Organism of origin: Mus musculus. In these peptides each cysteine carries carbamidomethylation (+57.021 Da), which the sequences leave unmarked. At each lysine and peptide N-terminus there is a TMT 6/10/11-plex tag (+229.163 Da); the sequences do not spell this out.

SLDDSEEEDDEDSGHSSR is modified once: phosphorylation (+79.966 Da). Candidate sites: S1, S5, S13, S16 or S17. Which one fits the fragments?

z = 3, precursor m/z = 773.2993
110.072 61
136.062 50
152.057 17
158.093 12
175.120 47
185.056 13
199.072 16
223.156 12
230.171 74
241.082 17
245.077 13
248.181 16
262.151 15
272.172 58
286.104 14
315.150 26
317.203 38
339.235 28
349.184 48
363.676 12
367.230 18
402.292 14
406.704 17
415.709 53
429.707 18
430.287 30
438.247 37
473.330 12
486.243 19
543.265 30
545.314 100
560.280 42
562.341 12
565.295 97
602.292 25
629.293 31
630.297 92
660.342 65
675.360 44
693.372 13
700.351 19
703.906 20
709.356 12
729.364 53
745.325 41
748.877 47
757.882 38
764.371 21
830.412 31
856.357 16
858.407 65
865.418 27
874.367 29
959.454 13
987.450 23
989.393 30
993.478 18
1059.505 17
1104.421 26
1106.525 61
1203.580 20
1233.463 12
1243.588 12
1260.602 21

The residue carrying it is S5: SLDDS[+79.9663]EEEDDEDSGHSSR. ion(s): b1 at 317.203, b3 at 545.314 and b4 at 660.342 | fits: S5 | does not fit: S1. Evidence: y6 at 630.297, y7 at 745.325 and y9 at 989.393. Fits S5. Does not fit S13. y3 at 349.184, y6 at 630.297 and y7 at 745.325 will fit S5 but will not fit S16.

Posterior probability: 0.99
Ion assignments:
* 545.314 = b3
* 630.297 = y6
* 230.171 = whole tag
* 858.407 = b6-H3PO4
* 660.342 = b4
* 110.072 = H immonium
* 729.364 = b5-H3PO4
* 349.184 = y3
* 175.120 = y1
* 745.325 = y7
* 317.203 = b1
* 430.287 = b2
* 989.393 = y9
* 543.265 = y5
* 874.367 = y8
* 1104.421 = y10
* 987.450 = b7-H3PO4
* 486.243 = y4
* 856.357 = y8-H2O
* 262.151 = y2
* 402.292 = a2
* 245.077 = internal-ED
* 158.093 = y1-NH3
* 1233.463 = y11